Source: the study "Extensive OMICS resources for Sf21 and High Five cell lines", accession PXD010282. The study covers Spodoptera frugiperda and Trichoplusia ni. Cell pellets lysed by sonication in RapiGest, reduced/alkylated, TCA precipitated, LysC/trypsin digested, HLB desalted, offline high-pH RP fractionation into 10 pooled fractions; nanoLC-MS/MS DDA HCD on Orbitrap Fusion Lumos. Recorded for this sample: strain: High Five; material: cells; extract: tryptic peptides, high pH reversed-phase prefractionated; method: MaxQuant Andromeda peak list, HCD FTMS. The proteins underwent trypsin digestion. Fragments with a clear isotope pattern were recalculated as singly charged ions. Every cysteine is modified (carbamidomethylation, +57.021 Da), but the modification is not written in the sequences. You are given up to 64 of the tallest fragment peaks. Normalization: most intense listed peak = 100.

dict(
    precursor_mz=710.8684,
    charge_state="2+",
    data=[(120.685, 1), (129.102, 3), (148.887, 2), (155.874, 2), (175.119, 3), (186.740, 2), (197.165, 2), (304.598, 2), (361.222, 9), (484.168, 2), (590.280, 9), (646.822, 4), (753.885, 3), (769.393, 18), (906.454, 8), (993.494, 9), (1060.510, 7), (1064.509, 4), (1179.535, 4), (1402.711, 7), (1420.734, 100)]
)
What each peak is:
m/z 1420.73: prec
m/z 769.39: y7
m/z 361.22: y3
m/z 590.28: y11 2+
m/z 993.49: y9
m/z 906.45: y8
m/z 1060.51: b10
m/z 1179.54: y11
m/z 646.82: y12 2+
m/z 1064.51: y10
m/z 175.12: y1
Putative peptide: KLDASHGHVDVSR 99%
PTMs: none; Molecular formula: C59H97N21O20; Monoisotopic mass: 1419.7219 Da; Precursor mass error: +0.3 ppm; Explained intensity: 87%; Cleavages seen: 8 of 12; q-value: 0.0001; Measured neutral mass: 1419.722 Da